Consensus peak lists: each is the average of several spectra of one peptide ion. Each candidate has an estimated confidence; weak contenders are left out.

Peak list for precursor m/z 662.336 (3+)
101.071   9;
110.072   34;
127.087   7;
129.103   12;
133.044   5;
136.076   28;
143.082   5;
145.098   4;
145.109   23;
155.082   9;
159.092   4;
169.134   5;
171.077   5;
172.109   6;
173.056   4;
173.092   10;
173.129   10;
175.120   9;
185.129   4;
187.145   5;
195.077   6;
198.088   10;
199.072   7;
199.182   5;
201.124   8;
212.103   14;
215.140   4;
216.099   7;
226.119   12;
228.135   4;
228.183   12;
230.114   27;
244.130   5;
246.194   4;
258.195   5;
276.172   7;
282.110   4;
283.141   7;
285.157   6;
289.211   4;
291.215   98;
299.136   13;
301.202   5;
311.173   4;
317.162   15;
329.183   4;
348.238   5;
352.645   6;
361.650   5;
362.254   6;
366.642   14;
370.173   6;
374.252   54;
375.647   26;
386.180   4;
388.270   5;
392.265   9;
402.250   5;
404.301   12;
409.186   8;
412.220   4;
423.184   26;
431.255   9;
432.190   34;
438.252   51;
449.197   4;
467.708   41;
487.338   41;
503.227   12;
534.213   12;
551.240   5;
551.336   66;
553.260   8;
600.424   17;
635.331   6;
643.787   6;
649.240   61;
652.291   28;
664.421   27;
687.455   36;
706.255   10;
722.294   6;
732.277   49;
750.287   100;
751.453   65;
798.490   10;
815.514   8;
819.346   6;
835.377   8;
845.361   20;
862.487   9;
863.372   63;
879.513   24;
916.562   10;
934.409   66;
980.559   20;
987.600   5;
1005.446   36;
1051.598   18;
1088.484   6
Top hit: (itraq4)-GDC(cam)GDTLAATQSLLM(ox)K(itraq4) 99%
Mods: an iTRAQ 4-plex tag on the N-terminus, carbamidomethylation on C3, oxidation on M15 and an iTRAQ 4-plex tag on K16 | Backbone bonds with an ion: 13 of 15 | Order not shown by the fragments: G1-D2, C3-G4
Peaks accounted for: y1 at 291.215, y2 at 438.252, y3 at 551.336, y3++ at 276.172, y4 at 664.421, y5 at 751.453, y6 at 879.513, y7 at 980.559, y8 at 1051.598, b2 at 317.162, b4 at 534.213, b5 at 649.240, b6 at 750.287, b7 at 863.372, b8 at 934.409, b9 at 1005.446, y2-CH4SO at 374.252, y3-CH4SO at 487.338, y4-CH4SO at 600.424, y5-CH4SO at 687.455, y6-CH4SO at 815.514, y6-NH3 at 862.487, y6-H2O++ at 431.255, y7-CH4SO at 916.562, y8-CH4SO at 987.600, b6-H2O at 732.277, b7-H2O at 845.361, b10-H2O at 1088.484, a3 at 449.197, a6 at 722.294, a7 at 835.377, int. AA at 143.082, int. AT-CO at 145.098, int. AT-H2O at 155.082, int. GD at 173.056, int. AT at 173.092, int. SL-CO at 173.129, int. LA at 185.129, int. TL-CO at 187.145, int. QS-H2O at 198.088, int. SL at 201.124, int. TQ-H2O at 212.103, int. TL at 215.140, int. QS at 216.099, int. AAT-H2O at 226.119, int. TQ at 230.114, int. AAT at 244.130, int. QSL-H2O at 311.173, int. QSL at 329.183, imm(Q) at 101.071, imm(C(cam)) at 133.044, tag ion at 145.109

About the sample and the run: organism=Plasmodium falciparum. Fragmentation method: HCD.